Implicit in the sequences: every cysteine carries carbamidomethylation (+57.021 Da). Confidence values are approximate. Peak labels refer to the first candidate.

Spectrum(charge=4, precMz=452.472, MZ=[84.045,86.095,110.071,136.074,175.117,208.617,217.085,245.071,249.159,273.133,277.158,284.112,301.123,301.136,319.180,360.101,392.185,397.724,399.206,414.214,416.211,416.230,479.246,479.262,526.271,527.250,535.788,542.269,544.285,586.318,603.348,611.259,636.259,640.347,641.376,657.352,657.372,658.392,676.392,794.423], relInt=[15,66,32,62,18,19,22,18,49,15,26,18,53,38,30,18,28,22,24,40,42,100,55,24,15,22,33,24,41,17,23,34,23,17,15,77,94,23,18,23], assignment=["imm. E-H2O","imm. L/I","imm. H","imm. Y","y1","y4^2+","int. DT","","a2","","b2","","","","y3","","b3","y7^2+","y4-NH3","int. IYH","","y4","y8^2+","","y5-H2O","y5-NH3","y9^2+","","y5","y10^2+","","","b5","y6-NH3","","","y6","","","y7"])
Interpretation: YLDEDTIYHLQPSGR
Assignment confidence: 0.99
Molecular formula: C80H119N21O27 | Calculated monoisotopic mass: 1805.8584 Da | Protein match: S-adenosylmethionine synthase isoform type-2 (MAT2A, P31153) | Protein positions: 235-249 | Taxon: Homo sapiens | Measured neutral mass: 1805.859 Da

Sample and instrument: Organism: Homo sapiens. Shotgun proteome profiling of a human induced pluripotent stem cell line using a long monolithic silica C18 column without prefractionation. Replicate injections were measured to build a protein database; no experimental comparison is designed. The proteins were cleaved with trypsin. Data acquired on TripleTOF 5600.